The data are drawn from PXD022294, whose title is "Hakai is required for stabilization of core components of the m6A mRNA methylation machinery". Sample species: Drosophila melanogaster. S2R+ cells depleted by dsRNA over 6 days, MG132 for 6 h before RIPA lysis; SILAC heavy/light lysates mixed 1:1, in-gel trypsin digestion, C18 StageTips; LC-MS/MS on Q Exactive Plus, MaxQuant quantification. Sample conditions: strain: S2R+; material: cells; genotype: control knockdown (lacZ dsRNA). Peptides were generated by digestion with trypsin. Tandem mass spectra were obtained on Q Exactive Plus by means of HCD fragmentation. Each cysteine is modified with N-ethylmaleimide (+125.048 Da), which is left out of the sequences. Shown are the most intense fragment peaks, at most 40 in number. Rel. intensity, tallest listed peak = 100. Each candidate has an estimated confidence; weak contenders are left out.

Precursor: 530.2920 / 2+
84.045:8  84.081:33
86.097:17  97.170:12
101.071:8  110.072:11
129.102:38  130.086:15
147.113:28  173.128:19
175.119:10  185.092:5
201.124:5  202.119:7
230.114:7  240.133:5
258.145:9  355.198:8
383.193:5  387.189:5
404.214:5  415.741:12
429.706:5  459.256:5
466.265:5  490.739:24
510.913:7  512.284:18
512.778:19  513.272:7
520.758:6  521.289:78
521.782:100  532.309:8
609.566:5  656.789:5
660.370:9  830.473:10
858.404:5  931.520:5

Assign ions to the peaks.
* 84.05 = imm(E-H2O)
* 84.08 = imm(K-NH3)
* 86.10 = imm(L/I)
* 101.07 = a1
* 129.10 = y1-H2O
* 130.09 = y1-NH3
* 147.11 = y1
* 202.12 = a2
* 230.11 = b2
* 258.15 = y2-H2O
* 383.19 = b4-NH3
* 387.19 = y3-NH3
* 404.21 = y3
* 415.74 = y7^2+
* 466.27 = y8^2+
* 521.29 = precursor-H2O^2+
* 521.78 = precursor-NH3^2+
* 532.31 = y4
* 660.37 = y5
* 830.47 = y7
* 931.52 = y8

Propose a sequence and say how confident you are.
QTGIQKQEK
Posterior probability: 99%
Next best: none in contention

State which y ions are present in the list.
y1, y3, y4, y5, y7 and y8.

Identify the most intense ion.
The ion precursor-NH3^2+ gives the peak at m/z 521.782; it corresponds to the whole peptide after loss of ammonia.

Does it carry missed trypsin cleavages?
1: after K6.